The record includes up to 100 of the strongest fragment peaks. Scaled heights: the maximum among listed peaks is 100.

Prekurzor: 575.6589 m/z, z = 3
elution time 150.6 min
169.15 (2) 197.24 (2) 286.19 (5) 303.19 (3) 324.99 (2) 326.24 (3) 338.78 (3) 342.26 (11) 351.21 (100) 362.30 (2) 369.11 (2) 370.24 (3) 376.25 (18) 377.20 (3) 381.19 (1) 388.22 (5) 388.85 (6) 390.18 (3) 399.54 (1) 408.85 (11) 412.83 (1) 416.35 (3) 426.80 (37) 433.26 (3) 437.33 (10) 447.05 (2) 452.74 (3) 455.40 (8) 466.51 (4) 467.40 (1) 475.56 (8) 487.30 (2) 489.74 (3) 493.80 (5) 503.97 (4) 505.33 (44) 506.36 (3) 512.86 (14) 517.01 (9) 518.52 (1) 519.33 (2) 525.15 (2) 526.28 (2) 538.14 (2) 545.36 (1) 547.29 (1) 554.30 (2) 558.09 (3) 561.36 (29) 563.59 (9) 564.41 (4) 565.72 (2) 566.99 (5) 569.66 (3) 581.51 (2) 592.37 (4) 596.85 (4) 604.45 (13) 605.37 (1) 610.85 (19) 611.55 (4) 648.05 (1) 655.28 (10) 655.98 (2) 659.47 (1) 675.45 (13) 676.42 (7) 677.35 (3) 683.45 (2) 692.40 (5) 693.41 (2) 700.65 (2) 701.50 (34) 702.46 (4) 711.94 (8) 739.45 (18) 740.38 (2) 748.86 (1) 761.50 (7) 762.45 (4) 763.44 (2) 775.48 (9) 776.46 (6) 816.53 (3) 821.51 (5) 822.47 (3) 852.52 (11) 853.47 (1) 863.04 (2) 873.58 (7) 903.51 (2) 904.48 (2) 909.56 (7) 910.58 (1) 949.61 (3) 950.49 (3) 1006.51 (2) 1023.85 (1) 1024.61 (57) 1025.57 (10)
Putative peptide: [+229.1629]-FSQFLGDPVEK[+229.1629]
Estimated confidence: 99%
Chemical formula: C75[13C]8H127N15[15N]2O22 | Error: -0.1 ppm | Intensity explained: 64% | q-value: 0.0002 | Source protein: EF-hand calcium-binding domain-containing protein 14 (EFCAB14, O75071) | Location: 411-421 | Organism: Homo sapiens | Measured neutral mass: 1723.955 Da
Annotation: 351.21 -> y4++; 376.25 -> y1+; 408.85 -> y5++; 426.80 -> b5++; 437.33 -> y6++; 455.40 -> b6++; 493.80 -> y7++; 505.33 -> y2+; 506.36 -> y2+ iso1; 512.86 -> b7++; 561.36 -> b8++; 592.37 -> b3+; 604.45 -> y3+; 605.37 -> y3+ iso1; 610.85 -> b9++; 701.50 -> y4+; 702.46 -> y4+ iso1; 739.45 -> b4+; 740.38 -> b4+ iso1; 816.53 -> y5+; 852.52 -> b5+; 853.47 -> b5+ iso1; 873.58 -> y6+; 909.56 -> b6+; 910.58 -> b6+ iso1; 1024.61 -> b7+; 1025.57 -> b7+ iso1

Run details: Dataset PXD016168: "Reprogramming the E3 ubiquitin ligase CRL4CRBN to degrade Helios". Material from Homo sapiens was analysed. Sample details: run type: fraction series; strain: Jurkat; material: cells; health: T-cell acute lymphoblastic leukemia cell line; time: 4 hours; tmt channels: vehicle (DMSO) x3, ALV1 1 µM, ALV2 1 µM; fraction: 23. Proteolysis was carried out with trypsin. Run on Orbitrap Fusion Lumos, fragmented with CID. The fragment scans are low resolution (about ±0.5 m/z).